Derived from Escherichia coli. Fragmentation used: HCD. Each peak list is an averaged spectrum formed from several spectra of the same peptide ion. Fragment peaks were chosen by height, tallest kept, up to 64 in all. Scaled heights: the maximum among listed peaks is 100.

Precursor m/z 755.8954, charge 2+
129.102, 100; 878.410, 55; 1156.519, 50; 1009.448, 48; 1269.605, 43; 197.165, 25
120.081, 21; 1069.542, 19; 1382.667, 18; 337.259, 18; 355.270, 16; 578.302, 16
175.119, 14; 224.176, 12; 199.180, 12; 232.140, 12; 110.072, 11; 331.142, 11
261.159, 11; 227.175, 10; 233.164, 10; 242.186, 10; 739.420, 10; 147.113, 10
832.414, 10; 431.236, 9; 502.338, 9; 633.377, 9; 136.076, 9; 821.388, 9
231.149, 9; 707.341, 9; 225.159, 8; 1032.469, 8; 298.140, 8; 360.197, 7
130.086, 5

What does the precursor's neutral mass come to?
In daltons, 1509.776, from (m/z − 1.00728) × 2.

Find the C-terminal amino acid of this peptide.
Arginine (R).

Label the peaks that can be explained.
175.119	y1 +R
232.140	y2 +G
360.197	y3 +Q
431.236	y4 +A
578.302	y5 +F
707.341	y6 +E
821.388	y7 +N
878.410	y8 +G
1009.448	y9 +M
1156.519	y10 +F
1269.605	y11 +L
242.186	b2 +KL
355.270	b3 +L
502.338	b4 +F
633.377	b5 +M
224.176	b2-H2O
225.159	b2-NH3
337.259	b3-H2O
199.180	LL-CO internal
227.175	LL internal
233.164	LF-CO internal
261.159	LF internal
120.081	immonium F

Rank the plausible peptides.
KLLFMGNEFAQGR [near certain]

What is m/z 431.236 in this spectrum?
m/z 431.236 corresponds to y4, i.e. the last 4 residues (AQGR), charge 1+.

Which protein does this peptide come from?
1,4-alpha-glucan branching enzyme GlgB (glgB, P07762), residues 564 to 576.

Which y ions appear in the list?
y1, y2, y3, y4, y5, y6, y7, y8, y9, y10 and y11.